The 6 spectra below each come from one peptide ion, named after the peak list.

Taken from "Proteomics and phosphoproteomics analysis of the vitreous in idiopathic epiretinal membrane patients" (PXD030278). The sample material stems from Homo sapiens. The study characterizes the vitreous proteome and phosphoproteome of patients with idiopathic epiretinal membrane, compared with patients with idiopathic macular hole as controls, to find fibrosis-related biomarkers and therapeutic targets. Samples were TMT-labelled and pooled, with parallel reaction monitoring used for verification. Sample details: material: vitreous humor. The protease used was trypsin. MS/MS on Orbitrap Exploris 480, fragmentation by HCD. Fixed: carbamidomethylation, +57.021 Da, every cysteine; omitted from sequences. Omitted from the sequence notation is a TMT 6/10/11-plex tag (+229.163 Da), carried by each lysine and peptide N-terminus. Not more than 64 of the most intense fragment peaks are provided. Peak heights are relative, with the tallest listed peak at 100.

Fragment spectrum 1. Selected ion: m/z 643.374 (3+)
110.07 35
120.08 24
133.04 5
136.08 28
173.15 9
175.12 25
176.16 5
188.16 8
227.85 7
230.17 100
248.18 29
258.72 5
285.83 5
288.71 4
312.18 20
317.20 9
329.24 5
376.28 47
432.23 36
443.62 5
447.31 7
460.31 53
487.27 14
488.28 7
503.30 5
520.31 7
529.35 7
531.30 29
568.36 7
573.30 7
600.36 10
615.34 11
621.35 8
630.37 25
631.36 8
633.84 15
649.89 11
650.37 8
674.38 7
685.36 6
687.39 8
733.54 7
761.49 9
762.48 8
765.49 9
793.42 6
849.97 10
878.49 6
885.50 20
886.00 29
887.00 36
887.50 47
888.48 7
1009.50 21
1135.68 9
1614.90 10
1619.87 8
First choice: SDVVYTDWKK
Estimated probability: 99%
Other candidates: none in contention
Assignments:
| m/z | ion |
|---|---|
| 230.17 | cleaved tag |
| 460.31 | y3^2+ |
| 376.28 | y1 |
| 432.23 | b2 |
| 531.30 | b3 |
| 136.08 | imm Y |
| 630.37 | b4 |
| 1009.50 | b7 |
| 649.89 | y6^2+ |
| 317.20 | b1 |
| 1135.68 | y5 |
| 568.36 | y5^2+ |
| 733.54 | y2 |
| 793.42 | b5 |
| 503.30 | a3 |

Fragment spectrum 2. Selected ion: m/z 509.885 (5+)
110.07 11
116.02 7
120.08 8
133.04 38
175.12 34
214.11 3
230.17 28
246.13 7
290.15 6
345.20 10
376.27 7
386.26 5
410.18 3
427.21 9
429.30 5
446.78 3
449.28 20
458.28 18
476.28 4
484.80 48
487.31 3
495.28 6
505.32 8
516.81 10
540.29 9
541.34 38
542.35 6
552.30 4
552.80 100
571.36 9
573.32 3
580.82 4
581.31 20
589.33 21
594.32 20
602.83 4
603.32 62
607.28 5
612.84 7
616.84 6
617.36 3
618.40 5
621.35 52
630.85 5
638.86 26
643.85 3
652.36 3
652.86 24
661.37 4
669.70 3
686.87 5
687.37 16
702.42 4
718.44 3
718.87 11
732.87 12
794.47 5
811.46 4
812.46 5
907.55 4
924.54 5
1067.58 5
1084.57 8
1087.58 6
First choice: DLLFRDDTVCLAKLHDR
Estimated probability: 99%
Other candidates: none in contention
Assignments:
| m/z | ion |
|---|---|
| 552.80 | b7^2+ |
| 603.32 | b8^2+ |
| 621.35 | y8^2+ |
| 484.80 | y6^2+ |
| 541.34 | y7^2+ |
| 133.04 | imm C(cam) |
| 175.12 | y1 |
| 230.17 | cleaved tag |
| 652.86 | b9^2+ |
| 449.28 | y5^2+ |
| 594.32 | b8-H2O^2+ |
| 458.28 | b2 |
| 732.87 | b10^2+ |
| 110.07 | imm H |
| 345.20 | b1 |
| 571.36 | b3 |
| 427.21 | y3 |
| 540.29 | y4 |
| 120.08 | imm F |
| 612.84 | y8-NH3^2+ |
| 495.28 | b6^2+ |
| 290.15 | y2 |
| 429.30 | internal AK |
| 476.28 | y6-NH3^2+ |
| 718.44 | b4 |
| 643.85 | b9-H2O^2+ |
| 214.11 | y3^2+ |
| 410.18 | y3-NH3 |

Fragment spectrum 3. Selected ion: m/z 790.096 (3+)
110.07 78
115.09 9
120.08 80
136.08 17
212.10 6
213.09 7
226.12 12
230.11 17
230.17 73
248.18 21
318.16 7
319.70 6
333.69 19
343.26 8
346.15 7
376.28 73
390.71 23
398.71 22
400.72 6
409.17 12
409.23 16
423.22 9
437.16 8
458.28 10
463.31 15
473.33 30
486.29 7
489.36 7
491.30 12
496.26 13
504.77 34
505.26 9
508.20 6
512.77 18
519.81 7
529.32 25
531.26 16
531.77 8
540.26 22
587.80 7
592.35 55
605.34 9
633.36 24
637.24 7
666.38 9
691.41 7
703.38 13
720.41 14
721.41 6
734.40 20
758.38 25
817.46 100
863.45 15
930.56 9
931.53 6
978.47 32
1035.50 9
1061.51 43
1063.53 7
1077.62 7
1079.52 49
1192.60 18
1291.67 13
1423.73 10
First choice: AQGFTEDTIVFLPQTDK
Estimated probability: 99%
Other candidates: none in contention
Assignments:
| m/z | ion |
|---|---|
| 817.46 | y5 |
| 120.08 | imm F |
| 376.28 | y1 |
| 230.17 | cleaved tag |
| 592.35 | y3 |
| 1079.52 | b8 |
| 1061.51 | b8-H2O |
| 978.47 | b7 |
| 633.36 | b4 |
| 734.40 | b5 |
| 1192.60 | b9 |
| 230.11 | internal QT |
| 409.23 | y5^2+ |
| 863.45 | b6 |
| 720.41 | y4 |
| 1291.67 | b10 |
| 703.38 | y4-NH3 |
| 226.12 | internal PQ |
| 491.30 | y2 |
| 1077.62 | y7 |
| 486.29 | b3 |
| 212.10 | internal QT-H2O |
| 400.72 | y5-NH3^2+ |

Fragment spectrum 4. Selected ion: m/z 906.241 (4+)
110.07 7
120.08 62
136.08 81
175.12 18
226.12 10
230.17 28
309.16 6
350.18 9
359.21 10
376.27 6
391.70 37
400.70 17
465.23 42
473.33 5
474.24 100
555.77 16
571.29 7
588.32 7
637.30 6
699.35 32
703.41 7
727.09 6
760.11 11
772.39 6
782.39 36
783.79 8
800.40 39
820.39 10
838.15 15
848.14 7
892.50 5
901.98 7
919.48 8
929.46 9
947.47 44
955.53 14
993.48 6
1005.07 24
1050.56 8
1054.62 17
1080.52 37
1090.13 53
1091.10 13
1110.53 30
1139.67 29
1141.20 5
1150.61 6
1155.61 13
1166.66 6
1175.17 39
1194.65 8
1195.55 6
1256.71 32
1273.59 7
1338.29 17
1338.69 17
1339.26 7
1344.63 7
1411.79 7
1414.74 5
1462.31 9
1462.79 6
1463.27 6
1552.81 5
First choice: EDPQTFYYAVAVVKKDSGFQMNQLR
Estimated probability: 99%
Other candidates: none in contention
Assignments:
| m/z | ion |
|---|---|
| 474.24 | b2 |
| 136.08 | imm Y |
| 120.08 | imm F |
| 1090.13 | y15^2+ |
| 947.47 | b6 |
| 1175.17 | y17^2+ |
| 800.40 | b5 |
| 1080.52 | y9 |
| 782.39 | b5-H2O |
| 699.35 | b4 |
| 1256.71 | y18^2+ |
| 1110.53 | b7 |
| 1139.67 | y16^2+ |
| 230.17 | cleaved tag |
| 1005.07 | y13^2+ |
| 175.12 | y1 |
| 1054.62 | y14^2+ |
| 838.15 | y18^3+ |
| 955.53 | y12^2+ |
| 760.11 | y16^3+ |
| 226.12 | internal PQ |
| 359.21 | b1 |
| 1462.31 | y21^2+ |
| 929.46 | b6-H2O |
| 783.79 | y17^3+ |
| 919.48 | a6 |
| 1344.63 | b9 |
| 901.98 | p-NH3^4+ |
| 848.14 | b16^3+ |
| 1411.79 | y20^2+ |
| 703.41 | y14^3+ |
| 571.29 | b3 |
| 1273.59 | b8 |
| 1195.55 | y10 |
| 637.30 | internal PQTFY |
| 727.09 | y15^3+ |
| 993.48 | y8 |
| 1166.66 | y17-NH3^2+ |
| 1552.81 | y11 |
| 892.50 | y19^3+ |

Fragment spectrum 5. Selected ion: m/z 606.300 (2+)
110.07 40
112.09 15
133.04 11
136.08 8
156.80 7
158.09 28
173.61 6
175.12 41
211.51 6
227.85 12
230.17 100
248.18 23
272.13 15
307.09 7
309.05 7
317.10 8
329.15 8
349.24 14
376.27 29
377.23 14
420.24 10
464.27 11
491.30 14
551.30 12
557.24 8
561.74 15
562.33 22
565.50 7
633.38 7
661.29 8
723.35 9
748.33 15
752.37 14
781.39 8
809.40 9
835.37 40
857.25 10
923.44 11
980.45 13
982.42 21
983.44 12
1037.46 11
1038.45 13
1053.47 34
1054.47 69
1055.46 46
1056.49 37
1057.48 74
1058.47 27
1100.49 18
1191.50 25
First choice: FSSSGGGGGGGR
Estimated probability: 90%
Other candidates: none in contention
Assignments:
| m/z | ion |
|---|---|
| 230.17 | cleaved tag |
| 175.12 | y1 |
| 835.37 | y11 |
| 158.09 | y1-NH3 |
| 748.33 | y10 |
| 112.09 | imm R-NH3 |
| 272.13 | y3-NH3 |
| 349.24 | a1 |
| 377.23 | b1 |
| 752.37 | b6 |
| 980.45 | b10 |
| 551.30 | b3 |
| 464.27 | b2 |
| 923.44 | b9 |
| 809.40 | b7 |
| 329.15 | y4-NH3 |
| 557.24 | y8-NH3 |

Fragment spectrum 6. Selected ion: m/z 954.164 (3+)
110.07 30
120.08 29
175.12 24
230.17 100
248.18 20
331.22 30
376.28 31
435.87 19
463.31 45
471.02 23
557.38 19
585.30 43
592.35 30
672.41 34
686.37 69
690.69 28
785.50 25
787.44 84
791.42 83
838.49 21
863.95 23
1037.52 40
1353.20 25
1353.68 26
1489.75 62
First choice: TILDDLRAEDHFSVIDFNQNIR
Estimated probability: 90%
Other candidates: none in contention
Assignments:
| m/z | ion |
|---|---|
| 230.17 | cleaved tag |
| 787.44 | b5 |
| 791.42 | y6 |
| 686.37 | b10^2+ |
| 1489.75 | y12 |
| 1037.52 | y17^2+ |
| 672.41 | b4 |
| 110.07 | imm H |
| 331.22 | b1 |
| 120.08 | imm F |
| 175.12 | y1 |
| 557.38 | b3 |